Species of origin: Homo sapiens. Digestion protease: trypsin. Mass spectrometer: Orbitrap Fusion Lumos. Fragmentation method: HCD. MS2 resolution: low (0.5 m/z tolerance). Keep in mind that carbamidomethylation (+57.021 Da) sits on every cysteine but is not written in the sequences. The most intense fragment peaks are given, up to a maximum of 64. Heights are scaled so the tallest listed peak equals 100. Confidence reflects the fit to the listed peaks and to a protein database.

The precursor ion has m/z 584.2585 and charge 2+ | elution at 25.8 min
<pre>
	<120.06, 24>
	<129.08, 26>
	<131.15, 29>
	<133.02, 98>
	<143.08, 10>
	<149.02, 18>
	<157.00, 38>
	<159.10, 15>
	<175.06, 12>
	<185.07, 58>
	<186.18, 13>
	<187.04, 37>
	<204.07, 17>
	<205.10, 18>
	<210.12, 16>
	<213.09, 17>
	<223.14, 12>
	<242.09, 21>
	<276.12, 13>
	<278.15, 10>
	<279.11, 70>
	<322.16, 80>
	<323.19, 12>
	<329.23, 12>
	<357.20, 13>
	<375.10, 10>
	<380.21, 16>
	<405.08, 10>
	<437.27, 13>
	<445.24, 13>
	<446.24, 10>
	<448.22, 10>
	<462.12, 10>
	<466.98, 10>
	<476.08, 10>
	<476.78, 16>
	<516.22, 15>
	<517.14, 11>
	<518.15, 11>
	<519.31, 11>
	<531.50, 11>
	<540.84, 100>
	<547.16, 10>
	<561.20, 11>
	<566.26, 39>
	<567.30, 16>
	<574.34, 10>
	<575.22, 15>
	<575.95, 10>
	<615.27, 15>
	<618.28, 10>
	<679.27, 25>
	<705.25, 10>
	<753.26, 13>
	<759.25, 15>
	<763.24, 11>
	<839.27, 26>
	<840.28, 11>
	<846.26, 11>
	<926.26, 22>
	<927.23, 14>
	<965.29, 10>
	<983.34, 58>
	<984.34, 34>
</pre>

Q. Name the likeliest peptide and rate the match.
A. SPGSCLEDFR (99%)

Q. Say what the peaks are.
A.
120.06,F immonium
157.00,a2
175.06,y1
185.07,b2
242.09,b3
322.16,y2
329.23,b4
437.27,y3
540.84,y9++
566.26,y4
567.30,y4 iso1
575.22,prec-H2O++
679.27,y5
839.27,y6
840.28,y6 iso1
846.26,b8
926.26,y7
927.23,y7 iso1
983.34,y8
984.34,y8 iso1

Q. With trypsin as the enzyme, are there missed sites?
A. No.

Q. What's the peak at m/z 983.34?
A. m/z 983.34 is due to y8, that is, the last 8 residues (GSCLEDFR), charge 1+.

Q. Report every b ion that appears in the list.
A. b2, b3, b4 and b8.

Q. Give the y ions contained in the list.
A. y1, y2, y3, y4, y5, y6, y7, y8 and y9.